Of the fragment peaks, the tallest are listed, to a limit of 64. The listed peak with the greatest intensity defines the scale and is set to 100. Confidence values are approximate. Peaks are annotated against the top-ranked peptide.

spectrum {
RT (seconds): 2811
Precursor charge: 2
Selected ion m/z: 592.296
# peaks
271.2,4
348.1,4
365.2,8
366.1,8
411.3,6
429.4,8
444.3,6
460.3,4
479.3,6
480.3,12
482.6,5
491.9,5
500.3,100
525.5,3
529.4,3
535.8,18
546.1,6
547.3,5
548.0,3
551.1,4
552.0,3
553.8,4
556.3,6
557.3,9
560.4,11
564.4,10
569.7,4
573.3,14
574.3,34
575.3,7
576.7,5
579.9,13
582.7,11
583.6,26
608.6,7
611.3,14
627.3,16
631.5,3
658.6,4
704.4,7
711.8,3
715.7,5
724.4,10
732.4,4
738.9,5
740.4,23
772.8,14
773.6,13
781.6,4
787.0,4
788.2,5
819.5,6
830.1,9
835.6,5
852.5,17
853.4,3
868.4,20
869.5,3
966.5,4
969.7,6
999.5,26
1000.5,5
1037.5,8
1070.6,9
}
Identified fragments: y3 at 365.2 | b4 at 460.3 | y4 at 480.3 | y8++ at 500.3 | y9++ at 535.8 | b5-NH3 at 556.3 | b5 at 573.3 | precursor-H2O++ at 583.6 | y5 at 611.3 | b6 at 704.4 | y6 at 724.4 | b7 at 819.5 | y7 at 852.5 | y7 M+1 at 853.4 | b8 at 966.5 | y8 at 999.5 | y8 M+1 at 1000.5 | b9 at 1037.5 | y9 at 1070.6
Proposed peptide: IAM[+15.9949]QLMDFAK (highly likely); alternatively IAMQLM[+15.9949]DFAK (less likely)
The doubt is over which residue is modified.
Molecular formula: C52H86N12O15S2; Monoisotopic mass: 1182.5777 Da; Matched intensity: 46%; Bond coverage: 9 of 9; Order not shown by the fragments: none

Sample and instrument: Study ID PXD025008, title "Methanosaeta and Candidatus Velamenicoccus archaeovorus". Sample conditions: run type: fraction series; organism: Methanosaeta and Candidatus Velamenicoccus archaeovorus (enrichment culture); material: cells; medium: methanogenic medium with limonene as carbon source; fraction: gel slice 10. Proteins were cut into peptides with trypsin. The fragmentation method was CID, and the measurements were made on LTQ Orbitrap Velos. Low-resolution MS/MS; allow 0.5 m/z on fragment masses.